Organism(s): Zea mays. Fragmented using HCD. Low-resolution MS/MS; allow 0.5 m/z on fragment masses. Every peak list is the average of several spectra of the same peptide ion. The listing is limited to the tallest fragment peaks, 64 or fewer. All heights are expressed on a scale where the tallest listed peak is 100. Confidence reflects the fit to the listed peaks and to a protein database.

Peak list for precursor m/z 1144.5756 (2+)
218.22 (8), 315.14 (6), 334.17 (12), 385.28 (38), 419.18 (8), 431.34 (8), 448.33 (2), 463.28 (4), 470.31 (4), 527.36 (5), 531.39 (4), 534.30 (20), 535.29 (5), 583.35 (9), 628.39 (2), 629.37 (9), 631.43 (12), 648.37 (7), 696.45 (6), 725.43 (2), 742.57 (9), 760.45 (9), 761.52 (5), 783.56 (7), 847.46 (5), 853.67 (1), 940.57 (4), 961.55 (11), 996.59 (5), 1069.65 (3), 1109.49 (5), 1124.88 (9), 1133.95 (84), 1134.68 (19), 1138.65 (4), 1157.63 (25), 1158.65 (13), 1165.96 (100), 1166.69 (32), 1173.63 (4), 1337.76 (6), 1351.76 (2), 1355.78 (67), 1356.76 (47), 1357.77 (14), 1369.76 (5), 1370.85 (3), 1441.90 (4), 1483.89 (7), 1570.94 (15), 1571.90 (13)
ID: ATVAM(ox)DISKPTPVASGDEAAAAAK, 0.90
PTMs: oxidation on M5
Bonds covered: 8 of 23
Labelled peaks: 218.22: y2 | 315.14: a4 | 431.34: y5 | 631.43: y7 | 742.57: y16^2+ | 961.55: y11 | 1157.63: y13 | 1158.65: y13 13C | 1337.76: y15-H2O | 1355.78: y15 | 1356.76: y15 13C | 1483.89: y16 | 1570.94: y17 | 1571.90: y17 13C